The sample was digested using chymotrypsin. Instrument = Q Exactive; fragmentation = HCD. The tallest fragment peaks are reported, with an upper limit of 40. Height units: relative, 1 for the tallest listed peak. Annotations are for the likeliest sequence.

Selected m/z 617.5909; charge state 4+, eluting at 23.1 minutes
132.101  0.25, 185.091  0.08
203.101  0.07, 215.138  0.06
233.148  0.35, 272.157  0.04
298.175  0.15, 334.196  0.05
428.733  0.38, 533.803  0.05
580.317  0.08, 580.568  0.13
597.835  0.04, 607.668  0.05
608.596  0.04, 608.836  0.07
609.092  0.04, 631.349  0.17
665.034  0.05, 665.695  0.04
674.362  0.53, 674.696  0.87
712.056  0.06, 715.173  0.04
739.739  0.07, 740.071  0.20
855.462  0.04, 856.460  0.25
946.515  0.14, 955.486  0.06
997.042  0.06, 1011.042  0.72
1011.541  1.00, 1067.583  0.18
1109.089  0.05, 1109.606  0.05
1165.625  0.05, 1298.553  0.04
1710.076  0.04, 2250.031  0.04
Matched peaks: 132.10 y1; 233.15 y2; 334.20 y3; 856.46 b7; 428.73 b7++; 533.80 b9++; 597.84 b10++; 607.67 b15+++; 946.52 b16++; 631.35 b16+++; 1011.04 b17++; 674.36 b17+++; 1067.58 b18++; 712.06 b18+++; 215.14 y2-H2O; 1109.09 b19-H2O++; 185.09 internal TT-H2O; 203.10 internal TT; 674.70 b17+++ M+1; 1011.54 b17++ M+1
Plausible peptides: {"IRQQKSDPIQEIRDLAEITTL": 0.90}
Chemical formula: C106H183N31O36 | Calculated mass: 2466.3442 Da | Precursor mass error: -3.9 ppm | Matched intensity: 80% | Bonds covered: 9 of 20 | Precursor neutral mass: 2466.334 Da | Residues whose order the peaks leave open: I1-D7, P8-I9, E11-L15